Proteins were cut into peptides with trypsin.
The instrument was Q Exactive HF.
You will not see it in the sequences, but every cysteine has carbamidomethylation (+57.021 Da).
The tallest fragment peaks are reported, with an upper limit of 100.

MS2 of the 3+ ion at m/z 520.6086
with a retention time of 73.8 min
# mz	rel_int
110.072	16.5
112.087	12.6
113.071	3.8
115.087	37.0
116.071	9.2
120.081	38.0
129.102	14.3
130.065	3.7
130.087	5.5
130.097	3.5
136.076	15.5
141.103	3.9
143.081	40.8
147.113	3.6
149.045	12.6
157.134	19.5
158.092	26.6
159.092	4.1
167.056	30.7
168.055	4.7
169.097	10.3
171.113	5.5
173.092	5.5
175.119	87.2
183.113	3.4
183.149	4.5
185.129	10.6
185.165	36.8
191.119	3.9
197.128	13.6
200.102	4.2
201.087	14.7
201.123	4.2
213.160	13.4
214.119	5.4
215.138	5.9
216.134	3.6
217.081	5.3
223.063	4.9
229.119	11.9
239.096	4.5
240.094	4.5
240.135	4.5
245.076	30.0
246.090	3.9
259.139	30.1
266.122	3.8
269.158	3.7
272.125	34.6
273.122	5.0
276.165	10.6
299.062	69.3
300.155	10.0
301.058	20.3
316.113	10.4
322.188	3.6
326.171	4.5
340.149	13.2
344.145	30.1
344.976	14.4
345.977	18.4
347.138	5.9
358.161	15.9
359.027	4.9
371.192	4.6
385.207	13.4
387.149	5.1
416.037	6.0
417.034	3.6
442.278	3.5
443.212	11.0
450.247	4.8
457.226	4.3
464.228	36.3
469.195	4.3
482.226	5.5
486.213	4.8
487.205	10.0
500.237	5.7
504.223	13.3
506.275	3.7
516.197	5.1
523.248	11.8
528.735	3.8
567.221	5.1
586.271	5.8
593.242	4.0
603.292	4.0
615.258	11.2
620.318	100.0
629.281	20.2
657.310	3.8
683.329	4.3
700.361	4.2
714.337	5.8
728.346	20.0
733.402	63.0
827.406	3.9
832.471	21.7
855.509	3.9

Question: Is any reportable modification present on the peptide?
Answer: No, none.

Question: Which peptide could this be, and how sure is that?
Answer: AAEIDEVVLVGGMTR (confidence 0.99)

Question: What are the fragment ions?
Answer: 112.09: immonium R-17 | 115.09: a2 | 143.08: b2 | 158.09: y1-17 | 173.09: internal AE-28 | 175.12: y1 | 185.17: internal VL-28 | 201.09: internal AE | 201.12: internal ID-28 | 213.16: internal VL | 214.12: internal VGG | 217.08: internal DE-28 | 229.12: internal ID | 245.08: internal DE | 246.09: internal GGM | 259.14: y2-17 | 272.13: b3 | 276.17: y2 | 340.15: internal EID-18 | 344.15: internal DEV | 347.14: internal GGMT | 358.16: internal EID | 385.21: b4 | 443.21: internal DEVV | 457.23: internal IDEV | 464.23: y4 | 482.23: b5-18 | 487.21: internal EIDE | 500.24: b5 | 504.22: y5-17 | 603.29: y6-17 | 620.32: y6 | 629.28: b6 | 700.36: y13-18^2 | 728.35: b7 | 733.40: y7 | 832.47: y8

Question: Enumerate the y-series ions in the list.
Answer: y1, y2, y4, y6, y7 and y8.